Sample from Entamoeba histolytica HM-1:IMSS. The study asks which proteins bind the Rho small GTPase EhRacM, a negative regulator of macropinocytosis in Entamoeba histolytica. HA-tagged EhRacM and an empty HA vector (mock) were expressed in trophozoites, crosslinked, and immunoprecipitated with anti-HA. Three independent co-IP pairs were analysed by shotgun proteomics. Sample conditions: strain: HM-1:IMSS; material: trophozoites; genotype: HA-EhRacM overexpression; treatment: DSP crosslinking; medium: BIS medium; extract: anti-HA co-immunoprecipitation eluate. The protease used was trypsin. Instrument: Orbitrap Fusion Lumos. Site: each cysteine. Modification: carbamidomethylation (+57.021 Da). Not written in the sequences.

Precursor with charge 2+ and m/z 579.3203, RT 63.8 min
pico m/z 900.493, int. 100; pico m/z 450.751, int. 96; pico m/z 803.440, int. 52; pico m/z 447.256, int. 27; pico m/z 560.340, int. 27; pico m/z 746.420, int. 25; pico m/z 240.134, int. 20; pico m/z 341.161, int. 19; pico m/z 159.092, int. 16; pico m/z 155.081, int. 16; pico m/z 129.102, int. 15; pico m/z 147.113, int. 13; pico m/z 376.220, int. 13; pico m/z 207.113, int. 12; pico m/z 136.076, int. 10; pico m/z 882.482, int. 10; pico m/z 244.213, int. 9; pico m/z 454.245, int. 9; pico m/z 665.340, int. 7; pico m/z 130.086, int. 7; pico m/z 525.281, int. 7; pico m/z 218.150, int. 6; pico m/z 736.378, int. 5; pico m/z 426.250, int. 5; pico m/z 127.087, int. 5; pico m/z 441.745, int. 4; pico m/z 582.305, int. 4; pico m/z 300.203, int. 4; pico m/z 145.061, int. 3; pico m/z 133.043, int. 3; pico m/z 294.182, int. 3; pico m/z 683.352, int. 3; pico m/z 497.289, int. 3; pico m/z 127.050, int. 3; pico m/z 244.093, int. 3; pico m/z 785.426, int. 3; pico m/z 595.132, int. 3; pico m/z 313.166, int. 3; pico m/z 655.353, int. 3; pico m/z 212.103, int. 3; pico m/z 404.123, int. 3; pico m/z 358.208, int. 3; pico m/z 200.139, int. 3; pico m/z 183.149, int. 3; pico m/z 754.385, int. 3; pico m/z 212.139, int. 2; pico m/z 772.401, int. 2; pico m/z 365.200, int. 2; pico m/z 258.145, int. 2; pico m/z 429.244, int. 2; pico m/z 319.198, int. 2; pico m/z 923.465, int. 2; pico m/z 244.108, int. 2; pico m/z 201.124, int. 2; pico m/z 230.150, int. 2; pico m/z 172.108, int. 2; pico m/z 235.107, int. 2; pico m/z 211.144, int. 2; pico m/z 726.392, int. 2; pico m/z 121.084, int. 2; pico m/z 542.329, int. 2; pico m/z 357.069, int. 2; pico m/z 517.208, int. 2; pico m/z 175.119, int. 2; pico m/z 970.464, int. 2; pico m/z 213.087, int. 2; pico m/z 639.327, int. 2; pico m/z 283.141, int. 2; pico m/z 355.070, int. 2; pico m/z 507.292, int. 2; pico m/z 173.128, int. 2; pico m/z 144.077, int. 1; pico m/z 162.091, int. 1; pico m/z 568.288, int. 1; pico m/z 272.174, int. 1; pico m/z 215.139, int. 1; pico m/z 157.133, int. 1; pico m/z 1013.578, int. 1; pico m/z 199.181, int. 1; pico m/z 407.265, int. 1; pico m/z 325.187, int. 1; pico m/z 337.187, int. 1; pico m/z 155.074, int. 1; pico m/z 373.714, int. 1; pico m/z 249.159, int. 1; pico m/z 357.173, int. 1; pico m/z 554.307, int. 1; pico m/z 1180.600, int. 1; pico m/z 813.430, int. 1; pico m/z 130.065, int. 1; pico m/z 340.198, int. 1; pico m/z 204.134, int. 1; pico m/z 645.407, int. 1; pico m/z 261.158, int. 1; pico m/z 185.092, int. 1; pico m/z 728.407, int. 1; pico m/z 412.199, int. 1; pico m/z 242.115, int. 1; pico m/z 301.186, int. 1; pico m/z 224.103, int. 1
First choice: GSIPGWLAGTAK
Confidence: confident
Molecular formula: C53H84N14O15
Monoisotopic mass: 1156.6241 Da
Intensity explained: 79%
Protein match: START domain-containing protein (EHI_080260, C4M8Y1)
Location: 188-199
Observed mass: 1156.626 Da
Residues the ladder does not order: G1-S2
Assignments: y9 at 900.49 | y9++ at 450.75 | y8 at 803.44 | y5 at 447.26 | y6 at 560.34 | y7 at 746.42 | b3-H2O at 240.13 | PGW internal at 341.16 | immonium W at 159.09 | PG internal at 155.08 | y1-H2O at 129.10 | y1 at 147.11 | y4 at 376.22 | y9-H2O at 882.48 | IPGW internal at 454.25 | y1-NH3 at 130.09 | PGWLA internal at 525.28 | y2 at 218.15 | PG-CO internal at 127.09 | y9-H2O++ at 441.75 | PGWLAG internal at 582.31 | b2 at 145.06 | b2-H2O at 127.05 | y8-H2O at 785.43 | y4-H2O at 358.21 | y2-H2O at 200.14 | IP-CO internal at 183.15 | y7-NH3++ at 365.20 | b3 at 258.15 | y5-H2O at 429.24 | y3 at 319.20 | GW internal at 244.11 | y2-NH3 at 201.12 | a3 at 230.15 | IP internal at 211.14 | y6-H2O at 542.33 | y10++ at 507.29 | y10 at 1013.58 | b4-H2O at 337.19 | y7++ at 373.71 | y7-H2O at 728.41 | y3-H2O at 301.19